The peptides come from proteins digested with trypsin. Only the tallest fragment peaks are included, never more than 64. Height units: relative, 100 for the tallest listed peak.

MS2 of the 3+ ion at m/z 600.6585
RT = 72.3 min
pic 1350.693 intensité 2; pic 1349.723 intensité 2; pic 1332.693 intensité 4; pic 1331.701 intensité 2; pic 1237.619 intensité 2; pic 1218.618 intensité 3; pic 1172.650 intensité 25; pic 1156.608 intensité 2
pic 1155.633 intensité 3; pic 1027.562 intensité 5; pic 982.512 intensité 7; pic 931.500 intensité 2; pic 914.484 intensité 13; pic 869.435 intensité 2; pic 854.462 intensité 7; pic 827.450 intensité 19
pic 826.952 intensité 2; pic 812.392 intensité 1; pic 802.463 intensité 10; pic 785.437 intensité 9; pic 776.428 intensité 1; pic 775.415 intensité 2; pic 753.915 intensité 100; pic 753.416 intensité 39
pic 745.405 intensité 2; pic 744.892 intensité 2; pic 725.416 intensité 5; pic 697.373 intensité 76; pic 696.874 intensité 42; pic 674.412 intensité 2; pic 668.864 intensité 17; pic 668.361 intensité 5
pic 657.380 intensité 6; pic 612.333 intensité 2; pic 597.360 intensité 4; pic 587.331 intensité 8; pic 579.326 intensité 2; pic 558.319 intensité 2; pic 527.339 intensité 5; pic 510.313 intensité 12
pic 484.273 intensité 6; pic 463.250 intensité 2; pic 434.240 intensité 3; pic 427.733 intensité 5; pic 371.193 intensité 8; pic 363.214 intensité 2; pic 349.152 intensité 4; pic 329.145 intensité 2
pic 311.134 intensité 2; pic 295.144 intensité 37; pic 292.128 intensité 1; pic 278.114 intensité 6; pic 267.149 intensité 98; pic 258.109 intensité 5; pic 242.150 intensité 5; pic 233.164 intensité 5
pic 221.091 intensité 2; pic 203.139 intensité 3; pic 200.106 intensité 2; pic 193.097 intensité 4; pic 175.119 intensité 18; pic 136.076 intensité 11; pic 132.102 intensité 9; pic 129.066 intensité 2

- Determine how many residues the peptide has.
  It has 15 residues.

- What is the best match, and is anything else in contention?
  FFLGYGALEQFPVRR - 99%

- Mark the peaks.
  m/z 267.149: a2
m/z 696.874: y12^2+
m/z 753.416: y13^2+
m/z 295.144: b2
m/z 1172.650: y10
m/z 175.119: y1
m/z 914.484: y7-NH3
m/z 510.313: y4-NH3
m/z 136.076: immonium Y
m/z 802.463: y6
m/z 785.437: y6-NH3
m/z 371.193: internal LEQ
m/z 278.114: internal GYG
m/z 657.380: y5-NH3
m/z 1027.562: y8-NH3
m/z 668.361: y11^2+
m/z 258.109: internal EQ
m/z 527.339: y4
m/z 242.150: internal GAL
m/z 349.152: internal GYGA
m/z 193.097: internal GY-CO
m/z 1155.633: y10-NH3
m/z 129.066: internal GA
m/z 826.952: y14^2+
m/z 221.091: internal GY
m/z 674.412: y5
m/z 744.892: y13-NH3^2+
m/z 558.319: y9^2+
m/z 931.500: y7
m/z 292.128: internal YGA